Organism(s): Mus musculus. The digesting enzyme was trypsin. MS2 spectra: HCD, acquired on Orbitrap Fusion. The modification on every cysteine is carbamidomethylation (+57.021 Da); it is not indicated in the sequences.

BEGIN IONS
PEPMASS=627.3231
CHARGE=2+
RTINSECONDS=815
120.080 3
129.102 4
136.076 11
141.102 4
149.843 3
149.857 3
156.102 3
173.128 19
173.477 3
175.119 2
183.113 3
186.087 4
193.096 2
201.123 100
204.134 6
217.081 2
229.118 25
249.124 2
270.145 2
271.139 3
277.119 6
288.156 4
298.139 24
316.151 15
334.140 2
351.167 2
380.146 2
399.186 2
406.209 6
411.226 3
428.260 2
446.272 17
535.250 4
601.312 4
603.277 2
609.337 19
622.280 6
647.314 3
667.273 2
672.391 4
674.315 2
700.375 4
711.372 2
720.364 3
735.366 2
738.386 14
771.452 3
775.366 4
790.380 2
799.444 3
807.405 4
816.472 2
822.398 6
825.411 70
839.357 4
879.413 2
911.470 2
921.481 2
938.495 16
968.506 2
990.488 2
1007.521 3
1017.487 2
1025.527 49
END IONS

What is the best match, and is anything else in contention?
DISLSEYK(gg)GK (99%)

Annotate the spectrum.
129.102 y1-H2O, 136.076 immonium Y, 201.123 a2, 204.134 y2, 217.081 internal SE, 229.118 b2, 288.156 a3, 298.139 b3-H2O, 316.151 b3, 380.146 internal SEY, 406.209 internal YK(gg), 411.226 b4-H2O, 428.260 y3-H2O, 446.272 y3, 535.250 internal EYK(gg), 609.337 y4, 622.280 internal SEYK(gg), 720.364 y5-H2O, 738.386 y5, 807.405 y6-H2O, 825.411 y6, 938.495 y7, 1007.521 y8-H2O, 1025.527 y8

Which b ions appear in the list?
b2 and b3.

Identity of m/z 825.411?
m/z: 825.411 | Ion: y6 | Description: the last 6 residues (SEYKGK), charge 1+

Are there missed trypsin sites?
Missed sites: 0.